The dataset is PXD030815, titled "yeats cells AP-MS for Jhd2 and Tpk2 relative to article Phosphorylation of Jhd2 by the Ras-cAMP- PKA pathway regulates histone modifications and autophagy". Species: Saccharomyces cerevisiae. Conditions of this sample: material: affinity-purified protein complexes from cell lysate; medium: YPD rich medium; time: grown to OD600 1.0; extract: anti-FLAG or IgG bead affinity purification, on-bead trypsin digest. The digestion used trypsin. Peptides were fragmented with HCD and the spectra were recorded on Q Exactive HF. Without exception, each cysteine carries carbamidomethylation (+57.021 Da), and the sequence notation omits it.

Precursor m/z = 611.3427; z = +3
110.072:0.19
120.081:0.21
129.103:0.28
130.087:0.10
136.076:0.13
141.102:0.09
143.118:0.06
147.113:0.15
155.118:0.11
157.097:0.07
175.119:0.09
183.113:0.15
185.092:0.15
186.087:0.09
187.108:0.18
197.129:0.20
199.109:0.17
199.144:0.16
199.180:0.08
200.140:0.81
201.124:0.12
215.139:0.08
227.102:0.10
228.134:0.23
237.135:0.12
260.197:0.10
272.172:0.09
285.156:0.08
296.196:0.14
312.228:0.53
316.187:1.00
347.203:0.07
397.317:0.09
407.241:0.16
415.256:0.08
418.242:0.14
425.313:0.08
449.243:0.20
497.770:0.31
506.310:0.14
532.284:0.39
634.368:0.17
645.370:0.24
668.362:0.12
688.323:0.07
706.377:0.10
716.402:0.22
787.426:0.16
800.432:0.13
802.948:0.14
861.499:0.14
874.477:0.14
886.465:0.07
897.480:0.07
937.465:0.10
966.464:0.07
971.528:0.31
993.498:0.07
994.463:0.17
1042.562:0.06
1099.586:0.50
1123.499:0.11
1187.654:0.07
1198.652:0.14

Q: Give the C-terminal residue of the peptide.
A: Arginine [R].

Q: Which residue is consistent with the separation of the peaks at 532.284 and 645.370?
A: Taking the difference yields 113.086, in agreement with leucine or isoleucine (L/I), residue mass 113.084.

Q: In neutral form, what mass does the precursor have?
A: In daltons, 1831.006, from (m/z − 1.00728) × 3.

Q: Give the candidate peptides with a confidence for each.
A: NIGIVHVGAPSAALNAATR
Conf.: very high

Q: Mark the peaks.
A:
y1 175.12
y3 347.20
y4 418.24
y5 532.28
y6 645.37
y7 716.40
y9 874.48
y10 971.53
y11 1042.56
y12 1099.59
y13 1198.65
y14²⁺ 668.36
y17²⁺ 802.95
b2 228.13
b3 285.16
b6 634.37
b9 861.50
b13 1187.65
a2 200.14
int(GIVH) 407.24
imm H 110.07

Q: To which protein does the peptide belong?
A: ATP-dependent 6-phosphofructokinase subunit alpha (PFK1, P16861), residues 595 to 613.

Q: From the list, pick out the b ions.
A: b2, b3, b6, b9 and b13.

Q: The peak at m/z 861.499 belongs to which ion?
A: That peak, m/z 861.499, is b9: the first 9 residues (NIGIVHVGA), charge 1+.

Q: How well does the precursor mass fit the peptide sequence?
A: Calc. m/z 611.3428, error -0.1 ppm.